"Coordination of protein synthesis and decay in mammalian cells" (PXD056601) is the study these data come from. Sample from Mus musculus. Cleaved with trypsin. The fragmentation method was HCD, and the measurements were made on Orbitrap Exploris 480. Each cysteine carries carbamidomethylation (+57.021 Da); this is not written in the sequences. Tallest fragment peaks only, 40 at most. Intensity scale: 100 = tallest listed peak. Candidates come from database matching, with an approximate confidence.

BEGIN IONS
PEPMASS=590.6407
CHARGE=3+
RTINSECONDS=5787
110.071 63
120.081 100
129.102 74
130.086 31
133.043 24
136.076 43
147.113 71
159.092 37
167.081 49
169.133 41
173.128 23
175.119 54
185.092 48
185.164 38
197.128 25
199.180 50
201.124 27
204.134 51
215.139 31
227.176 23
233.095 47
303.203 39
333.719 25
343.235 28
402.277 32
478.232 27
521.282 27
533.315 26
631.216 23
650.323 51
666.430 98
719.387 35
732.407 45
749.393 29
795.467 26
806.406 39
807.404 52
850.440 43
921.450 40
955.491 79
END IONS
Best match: AHGVVVEDITVEQAFR
ID confidence: fairly high, 90%
Calculated monoisotopic mass: 1768.9108 Da
Precursor error: -5.9 ppm
Explained intensity: 24%
Bonds covered: 6 of 15
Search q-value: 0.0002
Protein's organism: Mus musculus
Order not shown by the fragments: A1-D8, Q13-F15
Interpreted peaks:
imm(H): 110.07
imm(F): 120.08
y1: 175.12
y4: 521.28
y5: 650.32
y6: 749.39
b8: 807.40
y7: 850.44